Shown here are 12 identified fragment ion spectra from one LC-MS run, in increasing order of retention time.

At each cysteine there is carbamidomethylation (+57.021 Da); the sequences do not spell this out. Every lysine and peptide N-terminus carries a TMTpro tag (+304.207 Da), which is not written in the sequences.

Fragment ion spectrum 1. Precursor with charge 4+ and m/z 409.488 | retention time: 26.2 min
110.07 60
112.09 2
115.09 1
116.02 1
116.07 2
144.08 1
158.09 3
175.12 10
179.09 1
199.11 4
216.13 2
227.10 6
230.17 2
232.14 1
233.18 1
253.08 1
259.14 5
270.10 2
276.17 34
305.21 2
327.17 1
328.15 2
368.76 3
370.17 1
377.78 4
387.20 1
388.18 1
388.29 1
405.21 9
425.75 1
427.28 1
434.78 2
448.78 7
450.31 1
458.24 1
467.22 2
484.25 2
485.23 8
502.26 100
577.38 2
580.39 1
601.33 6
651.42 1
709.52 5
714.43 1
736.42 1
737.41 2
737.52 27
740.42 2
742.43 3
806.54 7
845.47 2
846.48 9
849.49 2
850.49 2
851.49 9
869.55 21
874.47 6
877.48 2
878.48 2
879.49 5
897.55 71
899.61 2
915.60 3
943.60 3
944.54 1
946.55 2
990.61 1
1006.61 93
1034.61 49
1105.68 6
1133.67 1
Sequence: KCHVPETR
Conf.: 99%
Calculated monoisotopic mass: 1633.9219 Da
Share of listed intensity explained: 83%
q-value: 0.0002
From protein: Thimet oligopeptidase (Thop1, P24155)
Residues: 230-237
Identified fragments: immonium H = 110.07; immonium R-NH3 = 112.09; y1-NH3 = 158.09; y1 = 175.12; internal PE-CO = 199.11; internal PE = 227.10; y2-NH3 = 259.14; y2 = 276.17; cleaved tag = 305.21; internal PET = 328.15; y3-H2O = 387.20; y3-NH3 = 388.18; y3 = 405.21; y4-H2O = 484.25; y4-NH3 = 485.23; y4 = 502.26; y5 = 601.33; a1 = 709.52; b1 = 737.52; a2 = 869.55; b2 = 897.55; a3 = 1006.61; b3 = 1034.61; a4 = 1105.68; b4 = 1133.67

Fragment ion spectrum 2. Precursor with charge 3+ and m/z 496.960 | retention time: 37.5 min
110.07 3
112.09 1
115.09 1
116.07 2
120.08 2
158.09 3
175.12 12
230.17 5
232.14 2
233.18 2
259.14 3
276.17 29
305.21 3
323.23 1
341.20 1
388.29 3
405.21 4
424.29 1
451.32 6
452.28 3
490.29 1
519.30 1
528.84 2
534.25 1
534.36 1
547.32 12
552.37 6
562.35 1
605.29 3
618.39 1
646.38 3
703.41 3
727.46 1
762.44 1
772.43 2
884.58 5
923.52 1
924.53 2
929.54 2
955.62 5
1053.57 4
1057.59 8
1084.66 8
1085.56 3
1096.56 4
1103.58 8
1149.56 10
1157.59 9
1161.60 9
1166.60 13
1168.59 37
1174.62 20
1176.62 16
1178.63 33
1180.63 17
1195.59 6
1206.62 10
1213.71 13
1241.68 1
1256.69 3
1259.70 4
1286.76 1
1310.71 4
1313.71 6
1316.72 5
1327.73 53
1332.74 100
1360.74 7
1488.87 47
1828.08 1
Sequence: FKAEETR
Conf.: 99%
Calculated monoisotopic mass: 1487.8593 Da
Share of listed intensity explained: 24%
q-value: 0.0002
Identified fragments: immonium R-NH3 = 112.09; immonium F = 120.08; y1-NH3 = 158.09; y1 = 175.12; y2-NH3 = 259.14; y2 = 276.17; cleaved tag = 305.21; y3 = 405.21; a1 = 424.29; b1 = 452.28; y6^2+ = 519.30; y4 = 534.25; y5 = 605.29; b2 = 884.58; b3 = 955.62; b4 = 1084.66; b5 = 1213.71; p = 1488.87

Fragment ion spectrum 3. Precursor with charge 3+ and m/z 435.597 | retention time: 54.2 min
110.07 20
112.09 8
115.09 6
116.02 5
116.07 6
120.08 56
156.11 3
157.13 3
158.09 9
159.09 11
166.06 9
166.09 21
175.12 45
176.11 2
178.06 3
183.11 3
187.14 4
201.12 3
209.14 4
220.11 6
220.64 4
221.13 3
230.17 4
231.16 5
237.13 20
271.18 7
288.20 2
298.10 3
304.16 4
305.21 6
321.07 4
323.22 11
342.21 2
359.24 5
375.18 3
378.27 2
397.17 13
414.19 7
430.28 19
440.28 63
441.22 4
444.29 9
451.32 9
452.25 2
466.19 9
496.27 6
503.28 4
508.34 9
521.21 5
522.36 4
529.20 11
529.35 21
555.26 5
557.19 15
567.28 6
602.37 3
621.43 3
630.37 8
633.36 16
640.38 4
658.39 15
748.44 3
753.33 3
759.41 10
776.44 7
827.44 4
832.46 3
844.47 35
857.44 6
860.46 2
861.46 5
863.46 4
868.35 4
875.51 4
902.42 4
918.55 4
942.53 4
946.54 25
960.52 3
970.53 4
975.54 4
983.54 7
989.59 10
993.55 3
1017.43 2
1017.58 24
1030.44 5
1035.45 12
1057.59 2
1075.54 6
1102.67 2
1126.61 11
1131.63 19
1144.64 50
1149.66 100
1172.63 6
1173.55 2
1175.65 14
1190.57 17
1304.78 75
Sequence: RWEVAALR
Conf.: 99%
Calculated monoisotopic mass: 1303.7685 Da
Share of listed intensity explained: 34%
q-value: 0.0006
From protein: Cytochrome b-c1 complex subunit 2, mitochondrial (Uqcrc2, P32551)
Residues: 147-154
Identified fragments: immonium R-NH3 = 112.09; y1-NH3 = 158.09; immonium W = 159.09; y1 = 175.12; b1^2+ = 231.16; y2-NH3 = 271.18; y2 = 288.20; cleaved tag = 305.21; y3-NH3 = 342.21; y3 = 359.24; y4 = 430.28; y5 = 529.35; b2-NH3 = 630.37; y6-H2O = 640.38; y6 = 658.39; a3 = 748.44; b3-NH3 = 759.41; b3 = 776.44; y7-NH3 = 827.44; y7 = 844.47; b4 = 875.51; a5 = 918.55; b5 = 946.54; a6 = 989.59; b6 = 1017.58; p = 1304.78

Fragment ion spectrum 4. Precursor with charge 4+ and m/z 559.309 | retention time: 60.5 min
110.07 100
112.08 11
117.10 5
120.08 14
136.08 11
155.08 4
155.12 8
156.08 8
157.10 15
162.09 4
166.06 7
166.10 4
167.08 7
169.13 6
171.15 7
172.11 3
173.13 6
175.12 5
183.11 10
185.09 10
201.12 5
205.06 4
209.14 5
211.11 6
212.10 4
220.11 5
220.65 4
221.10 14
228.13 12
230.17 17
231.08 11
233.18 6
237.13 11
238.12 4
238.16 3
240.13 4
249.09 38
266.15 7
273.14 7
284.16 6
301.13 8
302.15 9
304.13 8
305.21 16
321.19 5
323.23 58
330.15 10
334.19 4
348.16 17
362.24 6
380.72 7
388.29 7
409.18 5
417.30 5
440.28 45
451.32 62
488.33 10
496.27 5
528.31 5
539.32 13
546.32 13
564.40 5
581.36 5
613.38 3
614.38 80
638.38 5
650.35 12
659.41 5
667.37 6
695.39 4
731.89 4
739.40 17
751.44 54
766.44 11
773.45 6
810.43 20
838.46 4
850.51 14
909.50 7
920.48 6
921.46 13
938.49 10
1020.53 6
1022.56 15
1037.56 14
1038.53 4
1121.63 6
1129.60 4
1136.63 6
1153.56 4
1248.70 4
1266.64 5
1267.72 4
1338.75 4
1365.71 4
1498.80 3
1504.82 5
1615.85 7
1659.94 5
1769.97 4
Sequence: M(+15.99)TVVQAYVGDVHYK
Conf.: 90%
Calculated monoisotopic mass: 2233.2062 Da
Share of listed intensity explained: 27%
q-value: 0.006
From protein: Plasma membrane calcium-transporting ATPase 2 (Atp2b2, P11506)
Residues: 509-522
Identified fragments: immonium H = 110.07; immonium Y = 136.08; cleaved tag = 305.21; internal GDVH = 409.18; y1 = 451.32; y2 = 614.38; y4 = 850.51; y6 = 1022.56; y7 = 1121.63

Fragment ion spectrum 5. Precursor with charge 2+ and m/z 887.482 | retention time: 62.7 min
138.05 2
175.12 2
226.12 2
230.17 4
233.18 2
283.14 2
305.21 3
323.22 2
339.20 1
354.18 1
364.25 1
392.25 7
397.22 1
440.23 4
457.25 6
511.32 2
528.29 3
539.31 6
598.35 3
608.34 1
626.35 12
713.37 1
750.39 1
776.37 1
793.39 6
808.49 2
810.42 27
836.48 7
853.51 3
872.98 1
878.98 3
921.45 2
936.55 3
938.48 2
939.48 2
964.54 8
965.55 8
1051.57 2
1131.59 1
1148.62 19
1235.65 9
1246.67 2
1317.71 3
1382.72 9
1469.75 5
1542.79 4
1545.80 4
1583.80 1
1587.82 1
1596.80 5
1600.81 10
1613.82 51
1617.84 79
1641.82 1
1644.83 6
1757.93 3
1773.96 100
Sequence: SFSPLQPGQAPQGR
Conf.: 99%
Calculated monoisotopic mass: 1772.9494 Da
Share of listed intensity explained: 59%
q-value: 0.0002
Identified fragments: y1 = 175.12; internal QPG = 283.14; cleaved tag = 305.21; internal PLQ = 339.20; internal PGQA = 354.18; a1 = 364.25; b1 = 392.25; y4-NH3 = 440.23; y4 = 457.25; a2 = 511.32; y5 = 528.29; b2 = 539.31; a3 = 598.35; b3-H2O = 608.34; b3 = 626.35; y7 = 713.37; y8-NH3 = 793.39; a5 = 808.49; y8 = 810.42; b5 = 836.48; y9-NH3 = 921.45; a6 = 936.55; y9 = 938.48; y9 13C = 939.48; b6 = 964.54; b6 13C = 965.55; y10 = 1051.57; y11-NH3 = 1131.59; y11 = 1148.62; y12 = 1235.65; b9 = 1246.67; b10 = 1317.71; y13 = 1382.72; p = 1773.96

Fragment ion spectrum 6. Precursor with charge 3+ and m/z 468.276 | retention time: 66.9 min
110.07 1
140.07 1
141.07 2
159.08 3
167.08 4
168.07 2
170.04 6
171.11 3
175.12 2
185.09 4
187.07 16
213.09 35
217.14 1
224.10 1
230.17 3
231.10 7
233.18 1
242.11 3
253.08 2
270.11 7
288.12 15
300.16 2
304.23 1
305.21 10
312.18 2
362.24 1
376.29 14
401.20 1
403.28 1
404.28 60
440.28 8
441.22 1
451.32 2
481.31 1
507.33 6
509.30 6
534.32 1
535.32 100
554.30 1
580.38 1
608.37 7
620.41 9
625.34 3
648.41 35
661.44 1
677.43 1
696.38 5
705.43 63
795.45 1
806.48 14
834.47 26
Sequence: GFVVAAIEHR
Conf.: 90%
Calculated monoisotopic mass: 1401.8053 Da
Share of listed intensity explained: 8%
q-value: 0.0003
From protein: Platelet-activating factor acetylhydrolase 2, cytoplasmic (Pafah2, P83006)
Residues: 127-136
Identified fragments: immonium H = 110.07; y1 = 175.12; cleaved tag = 305.21; y2 = 312.18; b1 = 362.24; y3 = 441.22; a2 = 481.31; b2 = 509.30; y4 = 554.30; a3 = 580.38; b3 = 608.37; y5 = 625.34; y6 = 696.38; y7 = 795.45

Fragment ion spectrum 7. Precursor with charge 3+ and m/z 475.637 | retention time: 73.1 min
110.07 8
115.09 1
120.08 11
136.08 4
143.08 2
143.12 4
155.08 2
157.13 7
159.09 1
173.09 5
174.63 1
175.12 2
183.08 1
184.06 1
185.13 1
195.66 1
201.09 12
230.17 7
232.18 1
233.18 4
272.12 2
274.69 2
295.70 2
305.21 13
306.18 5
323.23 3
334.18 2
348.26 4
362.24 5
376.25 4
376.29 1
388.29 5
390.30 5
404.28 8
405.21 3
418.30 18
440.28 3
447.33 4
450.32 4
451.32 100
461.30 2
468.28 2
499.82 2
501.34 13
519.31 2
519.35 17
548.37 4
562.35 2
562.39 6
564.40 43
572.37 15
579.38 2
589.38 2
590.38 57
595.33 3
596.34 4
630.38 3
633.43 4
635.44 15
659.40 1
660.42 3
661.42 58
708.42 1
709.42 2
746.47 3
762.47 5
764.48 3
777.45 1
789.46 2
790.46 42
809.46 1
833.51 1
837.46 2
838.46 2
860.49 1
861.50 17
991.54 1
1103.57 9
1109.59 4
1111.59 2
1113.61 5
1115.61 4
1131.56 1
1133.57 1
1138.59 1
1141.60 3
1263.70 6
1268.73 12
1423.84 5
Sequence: ITAAEALK
Conf.: 95%
Competing matches: LTAAEALK, probability 5%
The sequence fits with Ile and with Leu.
Calculated monoisotopic mass: 1423.8896 Da
Share of listed intensity explained: 70%
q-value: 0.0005
Identified fragments (top candidate): internal AA-CO = 115.09; internal AA = 143.08; internal TA-H2O = 155.08; internal AL-CO = 157.13; internal TA = 173.09; internal AE-H2O = 183.08; internal AL = 185.13; internal AE = 201.09; internal AAE = 272.12; cleaved tag = 305.21; a1 = 390.30; b1 = 418.30; y1 = 451.32; b2-H2O = 501.34; b2 = 519.35; a3 = 562.39; y2 = 564.40; b3-H2O = 572.37; b3 = 590.38; a4 = 633.43; y3 = 635.44; b4 = 661.42; y4-H2O = 746.47; a5 = 762.47; y4 = 764.48; b5 = 790.46; a6 = 833.51; b6 = 861.50

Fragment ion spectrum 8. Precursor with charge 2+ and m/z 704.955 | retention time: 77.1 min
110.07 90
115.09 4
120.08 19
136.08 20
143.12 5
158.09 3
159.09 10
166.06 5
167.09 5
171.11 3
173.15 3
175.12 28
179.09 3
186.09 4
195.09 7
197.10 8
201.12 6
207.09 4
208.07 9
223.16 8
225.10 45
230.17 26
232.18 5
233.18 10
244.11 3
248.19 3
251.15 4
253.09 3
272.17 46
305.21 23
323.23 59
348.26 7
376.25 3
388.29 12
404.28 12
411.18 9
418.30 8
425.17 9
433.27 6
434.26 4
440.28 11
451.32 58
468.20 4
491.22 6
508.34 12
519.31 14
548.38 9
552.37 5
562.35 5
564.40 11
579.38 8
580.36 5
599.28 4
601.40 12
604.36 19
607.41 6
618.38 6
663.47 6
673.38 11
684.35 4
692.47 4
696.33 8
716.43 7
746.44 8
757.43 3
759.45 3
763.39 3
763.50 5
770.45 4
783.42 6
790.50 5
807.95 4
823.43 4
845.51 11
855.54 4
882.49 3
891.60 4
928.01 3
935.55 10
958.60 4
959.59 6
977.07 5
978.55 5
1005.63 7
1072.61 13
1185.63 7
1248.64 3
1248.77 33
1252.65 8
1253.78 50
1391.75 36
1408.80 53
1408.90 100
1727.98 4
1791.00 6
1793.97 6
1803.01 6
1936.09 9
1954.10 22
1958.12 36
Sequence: VDVQVLK
Conf.: 90%
Calculated monoisotopic mass: 1407.8946 Da
Share of listed intensity explained: 20%
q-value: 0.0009
Identified fragments: cleaved tag = 305.21; b1 = 404.28; y1 = 451.32; b2 = 519.31; y2 = 564.40; b3 = 618.38; y3 = 663.47; b4 = 746.44; b5 = 845.51; b6 = 958.60; y6 = 1005.63; p = 1408.90

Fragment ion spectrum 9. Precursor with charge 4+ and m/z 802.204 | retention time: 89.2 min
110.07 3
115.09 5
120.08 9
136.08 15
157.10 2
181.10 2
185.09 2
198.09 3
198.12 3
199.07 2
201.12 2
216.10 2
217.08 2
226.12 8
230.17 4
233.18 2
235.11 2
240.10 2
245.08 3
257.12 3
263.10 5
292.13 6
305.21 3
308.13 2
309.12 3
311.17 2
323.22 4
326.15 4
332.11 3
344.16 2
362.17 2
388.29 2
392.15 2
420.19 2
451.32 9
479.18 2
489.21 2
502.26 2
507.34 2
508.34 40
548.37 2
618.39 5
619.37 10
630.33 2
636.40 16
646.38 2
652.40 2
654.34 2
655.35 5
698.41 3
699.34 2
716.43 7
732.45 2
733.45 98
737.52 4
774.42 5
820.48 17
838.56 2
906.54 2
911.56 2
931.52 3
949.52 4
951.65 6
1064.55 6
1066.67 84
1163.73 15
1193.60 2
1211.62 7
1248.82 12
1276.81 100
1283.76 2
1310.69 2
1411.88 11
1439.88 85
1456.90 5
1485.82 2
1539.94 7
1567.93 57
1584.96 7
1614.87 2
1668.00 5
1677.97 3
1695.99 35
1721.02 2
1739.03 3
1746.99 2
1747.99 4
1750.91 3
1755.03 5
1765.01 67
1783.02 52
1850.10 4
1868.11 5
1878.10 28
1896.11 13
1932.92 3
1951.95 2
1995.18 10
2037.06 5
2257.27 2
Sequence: KTLDPLYQQSLVFDESPQGK
Conf.: 99%
Calculated monoisotopic mass: 3204.7852 Da
Share of listed intensity explained: 90%
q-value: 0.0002
From protein: Regulating synaptic membrane exocytosis protein 1 (Rims1, Q9JIR4)
Residues: 1521-1540
Identified fragments: immonium F = 120.08; immonium Y = 136.08; internal SP-CO = 157.10; internal SP = 185.09; internal QS-H2O = 198.09; internal PQ-CO = 198.12; internal ES-H2O = 199.07; internal SL = 201.12; internal QS = 216.10; internal ES = 217.08; internal PQ = 226.12; internal FD-CO = 235.11; internal DE = 245.08; internal QQ = 257.12; internal FD = 263.10; internal YQ = 292.13; cleaved tag = 305.21; internal QQS-H2O = 326.15; internal DES = 332.11; internal QQS = 344.16; internal VFD = 362.17; internal FDE = 392.15; internal YQQ = 420.19; y1 = 451.32; internal FDES = 479.18; internal PLYQ = 502.26; y2 = 508.34; y3-H2O = 618.39; y3-NH3 = 619.37; internal PLYQQ = 630.33; y3 = 636.40; y4-NH3 = 716.43; y4 = 733.45; b1 = 737.52; y5 = 820.48; b2 = 838.56; y6-H2O = 931.52; y6 = 949.52; b3 = 951.65; y7 = 1064.55; b4 = 1066.67; b5 = 1163.73; y8-H2O = 1193.60; y8 = 1211.62; a6 = 1248.82; b6 = 1276.81; y9 = 1310.69; a7 = 1411.88; b7 = 1439.88; a8 = 1539.94; b8 = 1567.93; a9 = 1668.00; b9-H2O = 1677.97; b9 = 1695.99; a10 = 1755.03; b10-H2O = 1765.01; b10 = 1783.02; a11 = 1868.11; b11-H2O = 1878.10; b11 = 1896.11; b12 = 1995.18; b14 = 2257.27

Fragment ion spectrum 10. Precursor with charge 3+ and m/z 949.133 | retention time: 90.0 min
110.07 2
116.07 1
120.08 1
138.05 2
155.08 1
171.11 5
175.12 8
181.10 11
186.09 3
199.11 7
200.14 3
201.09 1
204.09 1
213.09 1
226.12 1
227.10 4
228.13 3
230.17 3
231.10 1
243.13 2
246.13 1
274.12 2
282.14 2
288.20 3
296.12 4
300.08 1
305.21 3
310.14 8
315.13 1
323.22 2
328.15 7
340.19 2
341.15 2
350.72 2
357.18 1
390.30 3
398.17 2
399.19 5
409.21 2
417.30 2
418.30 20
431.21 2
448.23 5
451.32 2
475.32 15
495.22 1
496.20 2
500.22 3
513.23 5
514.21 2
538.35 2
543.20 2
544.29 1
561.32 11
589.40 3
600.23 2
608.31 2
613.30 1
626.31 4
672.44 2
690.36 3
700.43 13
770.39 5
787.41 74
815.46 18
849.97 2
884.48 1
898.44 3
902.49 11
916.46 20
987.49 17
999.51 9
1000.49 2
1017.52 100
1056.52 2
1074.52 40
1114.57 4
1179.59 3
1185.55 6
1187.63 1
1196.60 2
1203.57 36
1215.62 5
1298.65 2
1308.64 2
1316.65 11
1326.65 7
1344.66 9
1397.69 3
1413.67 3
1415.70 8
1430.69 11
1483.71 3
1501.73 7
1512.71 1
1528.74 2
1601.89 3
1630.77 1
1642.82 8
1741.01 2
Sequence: LGPQDSDPTEANLESAEPELCIR
Conf.: 99%
Calculated monoisotopic mass: 2844.3772 Da
Share of listed intensity explained: 91%
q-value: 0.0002
Identified fragments: internal GP = 155.08; internal PT-CO = 171.11; y1 = 175.12; internal PT-H2O = 181.10; internal AN = 186.09; internal PT = 199.11; internal NL-CO = 200.14; internal EA = 201.09; internal DP = 213.09; internal PQ = 226.12; internal EP = 227.10; internal NL = 228.13; internal TE = 231.10; internal LE = 243.13; internal LC-CO = 246.13; internal LC = 274.12; y2 = 288.20; cleaved tag = 305.21; internal PTE-H2O = 310.14; internal EAN = 315.13; internal PTE = 328.15; internal PEL = 340.19; internal PQD = 341.15; internal NLE = 357.18; a1 = 390.30; internal GPQD = 398.17; internal PTEA = 399.19; b1 = 418.30; y3-NH3 = 431.21; y3 = 448.23; b2 = 475.32; internal PELC = 500.22; internal PTEAN = 513.23; internal PQDSD = 543.20; y4-NH3 = 544.29; y4 = 561.32; internal PELCI = 613.30; internal PTEANL = 626.31; a4 = 672.44; y5 = 690.36; b4 = 700.43; y6-NH3 = 770.39; y6 = 787.41; b5 = 815.46; b6-H2O = 884.48; y7-H2O = 898.44; b6 = 902.49; y7 = 916.46; y8 = 987.49; b7-H2O = 999.51; b7-NH3 = 1000.49; b7 = 1017.52; y9-H2O = 1056.52; y9 = 1074.52; b8 = 1114.57; y10-H2O = 1185.55; a9 = 1187.63; y10 = 1203.57; b9 = 1215.62; y11-H2O = 1298.65; y11 = 1316.65; b10-H2O = 1326.65; b10 = 1344.66; b11-H2O = 1397.69; y12-NH3 = 1413.67; b11 = 1415.70; y12 = 1430.69; y13 = 1501.73; b12-NH3 = 1512.71; y14 = 1630.77; b13 = 1642.82

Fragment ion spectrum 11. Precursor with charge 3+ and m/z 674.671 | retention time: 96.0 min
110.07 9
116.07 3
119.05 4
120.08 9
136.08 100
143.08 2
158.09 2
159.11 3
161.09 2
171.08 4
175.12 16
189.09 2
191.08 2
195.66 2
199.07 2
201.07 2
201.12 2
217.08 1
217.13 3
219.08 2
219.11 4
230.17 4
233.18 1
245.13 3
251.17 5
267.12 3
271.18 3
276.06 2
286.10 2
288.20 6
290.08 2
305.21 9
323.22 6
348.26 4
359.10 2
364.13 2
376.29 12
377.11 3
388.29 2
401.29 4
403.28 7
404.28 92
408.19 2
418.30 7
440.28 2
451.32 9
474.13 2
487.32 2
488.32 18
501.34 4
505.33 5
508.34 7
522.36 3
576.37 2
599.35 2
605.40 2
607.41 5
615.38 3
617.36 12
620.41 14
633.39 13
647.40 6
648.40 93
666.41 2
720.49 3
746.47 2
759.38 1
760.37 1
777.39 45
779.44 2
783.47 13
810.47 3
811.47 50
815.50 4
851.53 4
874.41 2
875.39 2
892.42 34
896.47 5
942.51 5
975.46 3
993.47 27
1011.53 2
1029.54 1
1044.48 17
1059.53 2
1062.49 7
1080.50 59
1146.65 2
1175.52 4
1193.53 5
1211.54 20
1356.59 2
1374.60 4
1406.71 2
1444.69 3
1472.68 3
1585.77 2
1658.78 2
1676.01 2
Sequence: VPFYMSTDCESILR
Conf.: 99%
Calculated monoisotopic mass: 2020.9923 Da
Share of listed intensity explained: 79%
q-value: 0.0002
From protein: MAP/microtubule affinity-regulating kinase 4 (Mark4, D4A6T9)
Residues: 275-288
Identified fragments: immonium F = 120.08; immonium Y = 136.08; y1-NH3 = 158.09; internal ST-CO = 161.09; internal ST-H2O = 171.08; y1 = 175.12; internal ST = 189.09; internal MS-CO = 191.08; internal TD-H2O = 199.07; internal MS-H2O = 201.07; internal SI = 201.12; internal TD = 217.08; internal PF-CO = 217.13; internal MS = 219.08; internal PF = 245.13; y2-NH3 = 271.18; internal DC = 276.06; y2 = 288.20; internal CE = 290.08; cleaved tag = 305.21; internal TDC-H2O = 359.10; a1 = 376.29; internal TDC = 377.11; y3 = 401.29; b1 = 404.28; internal PFY = 408.19; y4 = 488.32; b2 = 501.34; y5-H2O = 599.35; y5 = 617.36; a3 = 620.41; b3 = 648.40; y6-H2O = 759.38; y6-NH3 = 760.37; y6 = 777.39; a4 = 783.47; b4 = 811.47; y7-H2O = 874.41; y7-NH3 = 875.39; y7 = 892.42; b5 = 942.51; y8-H2O = 975.46; y8 = 993.47; b6-H2O = 1011.53; b6 = 1029.54; y9-H2O = 1062.49; y9 = 1080.50; y10-H2O = 1193.53; y10 = 1211.54; y11-H2O = 1356.59; y11 = 1374.60

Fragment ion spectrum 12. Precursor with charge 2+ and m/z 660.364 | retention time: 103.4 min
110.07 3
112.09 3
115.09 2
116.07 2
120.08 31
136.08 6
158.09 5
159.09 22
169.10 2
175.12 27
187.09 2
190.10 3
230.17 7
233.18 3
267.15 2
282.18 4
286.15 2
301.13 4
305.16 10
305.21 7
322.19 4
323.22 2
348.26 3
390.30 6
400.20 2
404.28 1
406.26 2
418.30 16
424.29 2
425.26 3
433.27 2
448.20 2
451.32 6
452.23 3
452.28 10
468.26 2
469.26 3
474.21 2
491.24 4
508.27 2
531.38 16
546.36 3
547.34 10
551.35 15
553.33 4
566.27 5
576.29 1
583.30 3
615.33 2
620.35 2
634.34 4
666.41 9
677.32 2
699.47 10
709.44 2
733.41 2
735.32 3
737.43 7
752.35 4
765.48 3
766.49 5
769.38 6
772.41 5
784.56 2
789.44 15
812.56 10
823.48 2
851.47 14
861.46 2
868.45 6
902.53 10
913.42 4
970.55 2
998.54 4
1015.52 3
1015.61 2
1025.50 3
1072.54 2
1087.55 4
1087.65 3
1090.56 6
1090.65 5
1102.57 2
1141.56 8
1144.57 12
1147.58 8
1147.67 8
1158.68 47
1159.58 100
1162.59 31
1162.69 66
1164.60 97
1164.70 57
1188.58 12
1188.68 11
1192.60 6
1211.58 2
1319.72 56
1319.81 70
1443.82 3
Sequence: FVWNFFR
Conf.: 99%
Calculated monoisotopic mass: 1318.7147 Da
Share of listed intensity explained: 24%
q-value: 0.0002
From protein: Solute carrier family 53 member 1 (Xpr1, A0A8I6GL93)
Residues: 605-611
Identified fragments: immonium R-NH3 = 112.09; immonium F = 120.08; y1-NH3 = 158.09; immonium W = 159.09; y1 = 175.12; y2-NH3 = 305.16; cleaved tag = 305.21; y2 = 322.19; a1 = 424.29; y3-NH3 = 452.23; b1 = 452.28; y3 = 469.26; b2 = 551.35; y4-NH3 = 566.27; y4 = 583.30; a3 = 709.44; b3 = 737.43; y5-NH3 = 752.35; y5 = 769.38; a4 = 823.48; b4 = 851.47; y6 = 868.45; a5 = 970.55; b5 = 998.54; p = 1319.72
Further peaks fit a co-eluting peptide: TFLVWINEEDHLR (3+, m/z 659.36): y3 = 425.26; b2 = 553.33; b3 = 666.41; b4 = 765.48; y8 = 1025.50; y9 = 1211.58

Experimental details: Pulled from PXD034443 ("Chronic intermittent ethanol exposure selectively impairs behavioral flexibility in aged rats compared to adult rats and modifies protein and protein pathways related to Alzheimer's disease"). Origin (species): Rattus norvegicus. Experimental condition: material: hippocampus; time: young adult (8 weeks old at start); tmt mix: ethanol gavage and water gavage rats; fraction: 8. Peptides were generated by digestion with trypsin. Instrument = Q Exactive HF.